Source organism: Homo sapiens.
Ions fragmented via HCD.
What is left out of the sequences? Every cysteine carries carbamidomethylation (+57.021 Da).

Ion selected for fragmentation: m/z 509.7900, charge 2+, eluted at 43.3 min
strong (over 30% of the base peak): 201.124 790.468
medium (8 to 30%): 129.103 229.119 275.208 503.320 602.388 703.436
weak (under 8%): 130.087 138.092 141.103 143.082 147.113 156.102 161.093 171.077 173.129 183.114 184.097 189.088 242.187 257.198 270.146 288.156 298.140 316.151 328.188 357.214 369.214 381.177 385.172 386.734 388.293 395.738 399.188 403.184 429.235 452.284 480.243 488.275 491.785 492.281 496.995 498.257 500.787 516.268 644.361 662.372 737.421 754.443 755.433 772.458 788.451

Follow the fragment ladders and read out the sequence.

With m/z 509.7900 and charge 2+, the precursor has a neutral mass of 1017.565 Da.

y series (read from the C-terminus; start 19.018, water plus a proton):
y1 147.113: +128.095 = K
y2 275.208: +128.095 = K
y3 388.293: +113.085 = L/I
y4 503.320: +115.027 = D
y5 602.388: +99.068 = V
y6 703.436: +101.048 = T
y7 790.468: +87.032 = S
MH+ minus the last y ion: 228.10 = possibly D + L/I, or E + V, or M + P, or N + N

Series: b; read from: N-terminus; start: a proton (1.007):
b2 229.119: +228.112 = possibly D + L/I, or E + V, or M + P
b3 316.151: +87.032 = S
b5 516.268: +200.117 = possibly L/I + S, or T + V

These singly charged ions give only part of the sequence: {228.112}STVDLKK. I and L are not distinguished.

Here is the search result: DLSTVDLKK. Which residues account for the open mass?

DL accounts for the 228.112 gap (calc. 228.111).
Peptide mass: 1017.571 Da (calculated).

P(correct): 90%
Interpreted peaks: y1 at 147.113, y2 at 275.208, y3 at 388.293, y4 at 503.320, y5 at 602.388, y6 at 703.436, y7 at 790.468, y7 2+ at 395.738, y8 2+ at 452.284, b2 at 229.119, b3 at 316.151, b5 at 516.268, y1-H2O at 129.103, y1-NH3 at 130.087, y2-H2O at 257.198, y7-H2O at 772.458, y7-H2O 2+ at 386.734, b3-H2O at 298.140, b4-H2O at 399.188, b5-H2O at 498.257, a2 at 201.124, a3 at 288.156, a5 at 488.275, precursor-H2O 2+ at 500.787, internal ST-CO at 161.093, internal ST-H2O at 171.077, internal ST at 189.088, internal LK at 242.187, internal VDL at 328.188, internal DLK at 357.214, internal STVD at 403.184, internal TVDL at 429.235